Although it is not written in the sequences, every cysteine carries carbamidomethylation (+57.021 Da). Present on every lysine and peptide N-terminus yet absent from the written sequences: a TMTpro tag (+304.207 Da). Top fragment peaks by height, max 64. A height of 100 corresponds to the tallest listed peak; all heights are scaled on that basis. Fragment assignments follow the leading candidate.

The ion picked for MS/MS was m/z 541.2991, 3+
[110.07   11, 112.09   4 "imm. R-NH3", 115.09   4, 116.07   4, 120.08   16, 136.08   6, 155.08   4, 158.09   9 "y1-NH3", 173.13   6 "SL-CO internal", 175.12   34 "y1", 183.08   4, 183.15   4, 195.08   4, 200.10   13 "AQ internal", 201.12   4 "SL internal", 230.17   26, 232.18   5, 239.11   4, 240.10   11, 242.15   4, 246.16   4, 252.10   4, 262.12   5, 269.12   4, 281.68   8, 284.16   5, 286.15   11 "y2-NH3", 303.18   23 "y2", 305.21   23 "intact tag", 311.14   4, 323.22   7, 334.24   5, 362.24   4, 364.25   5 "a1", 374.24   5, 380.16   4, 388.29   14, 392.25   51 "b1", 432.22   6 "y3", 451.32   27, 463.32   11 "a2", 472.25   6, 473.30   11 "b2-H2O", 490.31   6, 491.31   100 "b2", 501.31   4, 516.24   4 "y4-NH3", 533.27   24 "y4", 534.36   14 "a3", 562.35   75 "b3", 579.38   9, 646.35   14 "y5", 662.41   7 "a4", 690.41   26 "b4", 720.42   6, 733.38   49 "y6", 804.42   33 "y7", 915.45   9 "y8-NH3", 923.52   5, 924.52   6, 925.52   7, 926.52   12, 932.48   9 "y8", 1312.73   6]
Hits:
1. SVAQQASLTEQR (confident)
Chemical formula: C61[13C]7H117N19[15N]2O24 | Share of listed intensity explained: 68% | Bonds covered: 11 of 11 | Protein: Rap1 GTPase-GDP dissociation stimulator 1 (Rap1gds1, E9Q912) | Residues: 591-602 | Protein's organism: Mus musculus

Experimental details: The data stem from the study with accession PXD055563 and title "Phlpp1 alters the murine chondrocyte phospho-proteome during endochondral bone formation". Sample source (organism): Mus musculus. The peptides result from digestion with trypsin. The peptides were measured on Orbitrap Fusion Lumos.